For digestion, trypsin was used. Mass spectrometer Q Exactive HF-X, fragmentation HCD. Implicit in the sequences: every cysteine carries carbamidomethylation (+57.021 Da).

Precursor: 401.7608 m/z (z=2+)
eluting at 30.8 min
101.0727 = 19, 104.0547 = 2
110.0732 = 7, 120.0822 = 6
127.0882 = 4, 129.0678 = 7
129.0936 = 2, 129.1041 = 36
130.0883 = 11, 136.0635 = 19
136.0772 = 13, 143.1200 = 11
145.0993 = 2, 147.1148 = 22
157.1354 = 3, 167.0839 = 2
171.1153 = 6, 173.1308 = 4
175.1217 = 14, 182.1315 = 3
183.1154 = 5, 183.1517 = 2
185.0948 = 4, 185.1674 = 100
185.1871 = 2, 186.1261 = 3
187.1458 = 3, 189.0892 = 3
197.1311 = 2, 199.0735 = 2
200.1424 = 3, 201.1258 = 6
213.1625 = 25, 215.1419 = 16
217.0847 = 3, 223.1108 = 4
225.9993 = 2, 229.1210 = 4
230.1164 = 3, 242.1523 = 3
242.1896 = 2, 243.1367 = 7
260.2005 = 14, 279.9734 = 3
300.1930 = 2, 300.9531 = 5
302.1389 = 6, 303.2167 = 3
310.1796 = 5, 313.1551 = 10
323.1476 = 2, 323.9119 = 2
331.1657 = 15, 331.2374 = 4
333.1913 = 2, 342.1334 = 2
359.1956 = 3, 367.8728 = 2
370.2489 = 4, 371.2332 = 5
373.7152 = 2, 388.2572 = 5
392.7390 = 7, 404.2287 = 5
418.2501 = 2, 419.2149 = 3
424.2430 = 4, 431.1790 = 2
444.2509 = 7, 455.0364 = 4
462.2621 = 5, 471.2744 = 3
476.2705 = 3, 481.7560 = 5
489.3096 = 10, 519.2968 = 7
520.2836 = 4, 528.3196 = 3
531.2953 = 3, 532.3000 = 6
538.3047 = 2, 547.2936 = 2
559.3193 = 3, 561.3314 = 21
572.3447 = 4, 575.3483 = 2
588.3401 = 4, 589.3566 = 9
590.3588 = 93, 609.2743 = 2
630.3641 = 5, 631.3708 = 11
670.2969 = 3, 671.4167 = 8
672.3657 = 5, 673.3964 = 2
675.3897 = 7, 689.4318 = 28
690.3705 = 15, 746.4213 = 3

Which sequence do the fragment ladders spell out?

The precursor sits at m/z 401.7608 with charge 2+, so the neutral mass is 801.507 Da.

y ladder (C-terminus first), start = water + proton (19.018):
y1 147.1148: +128.0970 = K
y2 260.2005: +113.0857 = L/I
y3 388.2572: +128.0567 = Q
y4 489.3096: +101.0524 = T
y5 590.3588: +101.0492 = T
y6 689.4318: +99.0730 = V
Gap from the last y ion to MH+: 113.08 = L/I

IVTTQIK matches; calculated mass 801.496 Da. The ladders do not distinguish L from I.

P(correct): 99%
Fragment matches:
ion	m/z
imm(Q)	101.07
y(1)-H2O	129.10
y(1)-NH3	130.09
y(1)	147.11
internal-VT-CO	173.13
internal-VT-H2O	183.12
a(2)	185.17
internal-VT	201.13
b(2)	213.16
internal-TQ	230.12
y(2)-H2O	242.19
y(2)	260.20
internal-TTQ-H2O	313.16
internal-TTQ	331.17
y(3)-H2O	370.25
y(3)-NH3	371.23
y(3)	388.26
internal-TTQI	444.25
y(4)	489.31
y(5)-H2O	572.34
y(5)	590.36
y(6)-H2O	671.42
y(6)	689.43
Likely also present: GALDTAGVTDRK [z=3] - b(2) 129.07, b(3) 242.15, y(2) 303.22, y(4) 519.30, y(6) 675.39, y(7) 746.42